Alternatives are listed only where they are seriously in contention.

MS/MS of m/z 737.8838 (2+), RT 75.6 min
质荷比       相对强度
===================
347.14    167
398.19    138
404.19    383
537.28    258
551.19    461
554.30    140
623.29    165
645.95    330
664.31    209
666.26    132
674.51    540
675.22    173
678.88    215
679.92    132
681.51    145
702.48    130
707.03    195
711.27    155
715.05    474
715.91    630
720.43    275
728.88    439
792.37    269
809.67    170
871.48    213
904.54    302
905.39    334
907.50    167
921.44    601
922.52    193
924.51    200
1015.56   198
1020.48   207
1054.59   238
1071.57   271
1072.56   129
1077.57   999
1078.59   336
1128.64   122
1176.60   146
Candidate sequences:
1. LANVGVEQIFGGDR	99%
Modified residues: none; Monoisotopic mass: 1473.7576 Da; Mass error: -3.1 ppm; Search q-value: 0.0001; Protein match: Purine nucleoside phosphorylase YfiH (yfiH, P33644); Location: 202-215; Organism: Escherichia coli; Neutral mass: 1473.753 Da; Residues whose order the peaks leave open: G12-R14
Ion assignments: 347.14 (y(3)) | 398.19 (b(4)) | 404.19 (y(4)) | 537.28 (b(6)-17) | 551.19 (y(5)) | 554.30 (b(6)) | 645.95 (y(12)^2+) | 664.31 (y(6)) | 666.26 (b(7)-17) | 681.51 (y(13)^2+) | 728.88 (p-18^2+) | 792.37 (y(7)) | 907.50 (b(9)-17) | 921.44 (y(8)) | 922.52 (y(8) M+1) | 924.51 (b(9)) | 1020.48 (y(9)) | 1054.59 (b(10)-17) | 1071.57 (b(10)) | 1072.56 (b(10) M+1) | 1077.57 (y(10)) | 1078.59 (y(10) M+1) | 1128.64 (b(11)) | 1176.60 (y(11))

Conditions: The sample was obtained from Escherichia coli. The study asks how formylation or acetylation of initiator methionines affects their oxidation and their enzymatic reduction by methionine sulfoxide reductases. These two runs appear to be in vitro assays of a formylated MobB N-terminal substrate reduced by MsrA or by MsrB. In vitro reduction of oxidized formylated substrate by MsrA or MsrB; peptides analysed on a 30 cm C18 nanoLC column with an Easy nLC-1200 coupled to an Orbitrap Fusion Lumos, positive mode, data-dependent acquisition with CID ion-trap MS2. Conditions of this sample: method: C18 nanoLC, Orbitrap Fusion Lumos, positive mode, DDA CID. The enzyme used for digestion was trypsin. The peptide ions were fragmented by CID. The fragment scans are low resolution (about ±0.5 m/z).